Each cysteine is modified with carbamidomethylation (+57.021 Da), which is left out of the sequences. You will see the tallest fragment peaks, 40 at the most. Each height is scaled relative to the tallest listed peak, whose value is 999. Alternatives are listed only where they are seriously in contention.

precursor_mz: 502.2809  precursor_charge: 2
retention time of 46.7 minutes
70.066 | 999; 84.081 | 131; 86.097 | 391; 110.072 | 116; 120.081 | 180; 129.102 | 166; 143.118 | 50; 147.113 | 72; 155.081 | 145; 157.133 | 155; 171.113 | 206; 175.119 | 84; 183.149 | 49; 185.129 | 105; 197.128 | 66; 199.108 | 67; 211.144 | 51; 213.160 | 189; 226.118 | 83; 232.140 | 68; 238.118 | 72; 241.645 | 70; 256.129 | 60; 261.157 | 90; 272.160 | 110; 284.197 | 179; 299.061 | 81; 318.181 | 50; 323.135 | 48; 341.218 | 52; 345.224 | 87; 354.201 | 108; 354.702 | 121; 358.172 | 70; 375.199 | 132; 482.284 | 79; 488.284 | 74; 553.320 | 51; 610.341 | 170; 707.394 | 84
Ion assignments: 70.066 (immonium P) | 84.081 (immonium K-NH3) | 86.097 (immonium L/I) | 120.081 (immonium F) | 129.102 (y1-H2O) | 147.113 (y1) | 171.113 (a2) | 199.108 (b2) | 238.118 (b3-H2O) | 256.129 (b3) | 261.157 (y2) | 272.160 (internal TGL) | 318.181 (y5²⁺) | 358.172 (y3-NH3) | 375.199 (y3) | 488.284 (y4)
First choice: PTGLFINNK
Confidence: 99%
Lower-ranked matches: none close
Molecular formula: C46H74N12O13; Precursor error: -2.6 ppm; Bonds covered: 7 of 8; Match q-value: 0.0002; Precursor neutral mass: 1002.547 Da

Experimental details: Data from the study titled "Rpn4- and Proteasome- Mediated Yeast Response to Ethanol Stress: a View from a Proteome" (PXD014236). The biological material was derived from Saccharomyces cerevisiae. Experimental condition: medium: YPD. Digestion of the proteins employed trypsin. Acquisition instrument: Q Exactive HF.